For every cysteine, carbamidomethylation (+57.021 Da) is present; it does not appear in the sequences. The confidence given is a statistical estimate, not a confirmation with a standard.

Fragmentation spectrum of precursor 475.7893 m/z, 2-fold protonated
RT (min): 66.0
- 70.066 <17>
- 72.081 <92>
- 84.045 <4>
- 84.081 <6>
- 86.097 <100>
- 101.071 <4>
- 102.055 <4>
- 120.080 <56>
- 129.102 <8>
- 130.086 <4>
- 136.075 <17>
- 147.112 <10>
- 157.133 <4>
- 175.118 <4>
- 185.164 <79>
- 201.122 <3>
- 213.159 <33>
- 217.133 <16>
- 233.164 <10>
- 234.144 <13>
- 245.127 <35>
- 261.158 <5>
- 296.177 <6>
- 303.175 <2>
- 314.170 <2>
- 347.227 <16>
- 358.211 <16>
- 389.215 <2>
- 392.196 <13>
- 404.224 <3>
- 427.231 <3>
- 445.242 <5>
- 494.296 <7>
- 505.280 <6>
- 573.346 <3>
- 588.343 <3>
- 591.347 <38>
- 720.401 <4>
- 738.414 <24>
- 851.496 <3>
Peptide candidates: {"VLFPFLSK": "99%"}
Mods: none; Elemental formula: C49H75N9O10; Error: +0.4 ppm; Intensity explained: 92%; Cleavages seen: 7 of 7; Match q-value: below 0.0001; Source protein: Protein YIF1 (PTTT1_LOCUS36416, A0A8J9T1A5); Taxon: Phaeodactylum tricornutum; Precursor neutral mass: 949.564 Da; Residues whose order the peaks leave open: none
Ions assigned:
- 70.066 <17> imm. P
- 72.081 <92> imm. V
- 84.045 <4> n/a
- 84.081 <6> imm. K-17
- 86.097 <100> imm. L/I
- 101.071 <4> n/a
- 102.055 <4> n/a
- 120.080 <56> imm. F
- 129.102 <8> y_1-18
- 130.086 <4> y_1-17
- 136.075 <17> n/a
- 147.112 <10> y_1
- 157.133 <4> n/a
- 175.118 <4> n/a
- 185.164 <79> a_2
- 201.122 <3> LS internal
- 213.159 <33> b_2
- 217.133 <16> FP-28 internal
- 233.164 <10> LF-28 internal
- 234.144 <13> y_2
- 245.127 <35> FP internal
- 261.158 <5> LF internal
- 296.177 <6> y_5^2
- 303.175 <2> n/a
- 314.170 <2> n/a
- 347.227 <16> y_3
- 358.211 <16> LFP internal
- 389.215 <2> n/a
- 392.196 <13> FPF internal
- 404.224 <3> n/a
- 427.231 <3> n/a
- 445.242 <5> PFLS internal
- 494.296 <7> y_4
- 505.280 <6> LFPF internal
- 573.346 <3> n/a
- 588.343 <3> n/a
- 591.347 <38> y_5
- 720.401 <4> y_6-18
- 738.414 <24> y_6
- 851.496 <3> y_7

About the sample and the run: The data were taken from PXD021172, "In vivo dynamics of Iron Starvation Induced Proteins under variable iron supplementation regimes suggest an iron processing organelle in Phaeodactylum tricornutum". The analysed material came from Phaeodactylum tricornutum. Recorded for this sample: material: cells. The sample was digested using trypsin. Spectra from Q Exactive Plus.